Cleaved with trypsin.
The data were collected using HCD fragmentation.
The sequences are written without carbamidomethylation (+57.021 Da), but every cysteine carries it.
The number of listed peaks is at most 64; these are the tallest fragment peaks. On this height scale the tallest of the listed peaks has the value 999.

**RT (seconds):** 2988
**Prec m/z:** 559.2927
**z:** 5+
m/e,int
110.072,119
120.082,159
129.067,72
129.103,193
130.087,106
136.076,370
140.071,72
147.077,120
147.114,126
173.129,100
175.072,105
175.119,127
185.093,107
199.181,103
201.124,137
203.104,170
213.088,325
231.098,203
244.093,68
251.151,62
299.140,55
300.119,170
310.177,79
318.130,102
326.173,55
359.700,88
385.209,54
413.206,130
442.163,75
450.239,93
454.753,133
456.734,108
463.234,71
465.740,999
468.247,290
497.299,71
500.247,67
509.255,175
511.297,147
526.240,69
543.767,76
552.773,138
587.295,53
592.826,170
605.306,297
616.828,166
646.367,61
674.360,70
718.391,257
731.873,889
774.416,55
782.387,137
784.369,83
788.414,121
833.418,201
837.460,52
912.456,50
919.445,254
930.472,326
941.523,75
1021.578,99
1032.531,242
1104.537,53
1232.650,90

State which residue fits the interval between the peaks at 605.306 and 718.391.
Measured gap 113.085 versus residue mass 113.084: a match to leucine or isoleucine (L/I).

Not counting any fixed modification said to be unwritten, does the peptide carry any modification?
No, none to report.

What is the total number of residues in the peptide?
It contains 24 residues.

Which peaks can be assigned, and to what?
| m/z | ion |
|---|---|
| 110.072 | imm H |
| 129.103 | y1-H2O+ |
| 130.087 | y1-NH3+ |
| 136.076 | imm Y |
| 147.077 | y2-NH3++ |
| 147.114 | y1+ |
| 173.129 | internal SI-CO |
| 175.072 | internal SS |
| 185.093 | internal SP |
| 201.124 | internal SI |
| 203.104 | a2+ |
| 213.088 | b2-H2O+ |
| 231.098 | b2+ |
| 251.151 | internal IH |
| 300.119 | b3-H2O+ |
| 310.177 | y2+ |
| 318.130 | b3+ |
| 326.173 | internal PDI |
| 359.700 | y6++ |
| 385.209 | internal ISSP |
| 413.206 | b4-H2O+ |
| 442.163 | internal YYD |
| 450.239 | y4-H2O+ |
| 454.753 | b8++ |
| 456.734 | y8-H2O++ |
| 463.234 | internal PDIH |
| 465.740 | y8++ |
| 468.247 | y4+ |
| 500.247 | y9-H2O++ |
| 509.255 | y9++ |
| 511.297 | b9++ |
| 543.767 | y10-H2O++ |
| 552.773 | y10++ |
| 587.295 | y5-H2O+ |
| 592.826 | b10++ |
| 605.306 | y5+ |
| 674.360 | b11++ |
| 718.391 | y6+ |
| 731.873 | b12++ |
| 788.414 | b13++ |
| 833.418 | y7+ |
| 837.460 | b7+ |
| 912.456 | y8-H2O+ |
| 930.472 | y8+ |
| 1021.578 | b9+ |
| 1104.537 | y10+ |

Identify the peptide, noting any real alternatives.
TESIIHRALYYDLISSPDIHGTYK
Chance of being right: 99%

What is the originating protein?
Pigment epithelium-derived factor (SERPINF1, P36955), residues 100 to 123.

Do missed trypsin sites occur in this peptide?
1 in total, after R7.

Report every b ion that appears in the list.
b2, b3, b7, b8, b9, b10, b11, b12 and b13.

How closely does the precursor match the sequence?
The m/z calculates to 559.2909, so the error is +3.2 ppm.